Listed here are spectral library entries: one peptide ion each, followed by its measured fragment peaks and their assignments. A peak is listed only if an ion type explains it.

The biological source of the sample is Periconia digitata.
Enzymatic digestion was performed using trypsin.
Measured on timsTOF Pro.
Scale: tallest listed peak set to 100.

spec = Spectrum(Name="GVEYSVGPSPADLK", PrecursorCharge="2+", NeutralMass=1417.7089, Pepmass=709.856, moz=np.array([518.218, 536.230, 543.307, 617.287, 635.293, 692.321, 727.392, 766.404, 784.416, 883.484, 970.519, 973.470, 1133.567, 1159.541]), rel=np.array([6, 9, 10, 6, 12, 9, 44, 7, 100, 34, 29, 4, 15, 4]), annotation=["b5-H2O", "b5", "y5", "b6-H2O", "b6", "b7", "y7", "y8-H2O", "y8", "y9", "y10", "b10", "y11", "b12"])
Certainty: 99%